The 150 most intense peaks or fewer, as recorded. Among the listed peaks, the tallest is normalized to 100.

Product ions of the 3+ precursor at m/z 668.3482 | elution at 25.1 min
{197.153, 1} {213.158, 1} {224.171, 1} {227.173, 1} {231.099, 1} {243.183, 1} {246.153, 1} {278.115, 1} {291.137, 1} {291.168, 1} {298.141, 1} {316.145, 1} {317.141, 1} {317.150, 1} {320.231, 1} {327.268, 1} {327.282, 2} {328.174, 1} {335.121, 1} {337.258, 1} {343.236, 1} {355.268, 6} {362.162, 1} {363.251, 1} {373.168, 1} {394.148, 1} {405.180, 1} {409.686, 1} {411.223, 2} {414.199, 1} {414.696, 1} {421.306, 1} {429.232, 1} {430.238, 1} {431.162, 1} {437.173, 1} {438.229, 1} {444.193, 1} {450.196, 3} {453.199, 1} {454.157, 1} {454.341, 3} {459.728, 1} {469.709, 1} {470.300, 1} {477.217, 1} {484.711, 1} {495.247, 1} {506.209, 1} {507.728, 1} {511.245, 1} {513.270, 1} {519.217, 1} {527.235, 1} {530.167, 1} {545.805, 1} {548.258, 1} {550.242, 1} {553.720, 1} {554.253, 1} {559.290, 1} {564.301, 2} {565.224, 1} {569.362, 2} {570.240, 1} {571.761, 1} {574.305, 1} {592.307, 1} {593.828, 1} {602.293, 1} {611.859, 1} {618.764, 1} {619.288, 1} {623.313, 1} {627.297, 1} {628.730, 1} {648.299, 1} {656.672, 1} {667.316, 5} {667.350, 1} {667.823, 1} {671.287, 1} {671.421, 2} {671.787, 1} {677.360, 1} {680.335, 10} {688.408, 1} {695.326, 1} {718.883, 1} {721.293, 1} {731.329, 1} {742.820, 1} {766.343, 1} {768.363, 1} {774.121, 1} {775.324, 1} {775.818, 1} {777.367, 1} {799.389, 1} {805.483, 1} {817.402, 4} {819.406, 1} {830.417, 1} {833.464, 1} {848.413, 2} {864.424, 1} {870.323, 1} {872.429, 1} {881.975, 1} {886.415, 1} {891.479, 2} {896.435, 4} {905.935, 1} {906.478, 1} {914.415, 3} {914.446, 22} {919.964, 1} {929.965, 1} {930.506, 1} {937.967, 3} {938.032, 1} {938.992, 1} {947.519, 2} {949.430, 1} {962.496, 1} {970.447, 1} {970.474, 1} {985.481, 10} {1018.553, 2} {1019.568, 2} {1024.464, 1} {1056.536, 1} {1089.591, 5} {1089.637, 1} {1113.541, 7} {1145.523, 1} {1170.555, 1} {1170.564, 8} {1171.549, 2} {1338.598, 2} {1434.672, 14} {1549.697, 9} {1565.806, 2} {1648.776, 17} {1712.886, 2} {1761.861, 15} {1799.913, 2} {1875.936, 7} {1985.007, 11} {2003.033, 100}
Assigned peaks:
291.168	y3
438.229	y4
623.313	y7
680.335	y8
817.402	y9
914.446	y10
985.481	y11
1113.541	y13
1170.564	y14
1434.672	y16
1549.697	y17
1648.776	y18
1761.861	y19
937.967	y20++
355.268	b3
454.341	b4
569.362	b5
947.519	b9
1018.553	b10
1089.591	b11
593.828	b12++
1565.806	b17
1712.886	b18
1799.913	b19
799.389	y9-H2O
896.435	y10-H2O
766.343	y17-H2O++
872.429	y19-H2O++
224.171	b2-H2O
337.258	b3-H2O
919.964	b20-H2O++
2003.033	prec
213.158	IV internal
227.173	II internal
278.115	YGG internal
429.232	IVDT internal
477.217	PHGGGA internal
Proposed sequence: KIIVDTYGGAAPHGGGAFSGK
Conf.: confident, 99%
Elemental formula: C90H139N25O27
Calculated mass: 2002.0272 Da
Bonds covered: 16 of 20
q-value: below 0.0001
Species: Caulobacter vibrioides

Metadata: This sample is of Caulobacter vibrioides NA1000 origin. Recorded for this sample: strain: NA1000; medium: PYE. Protease used: trypsin. The mass spectrometer was timsTOF Pro.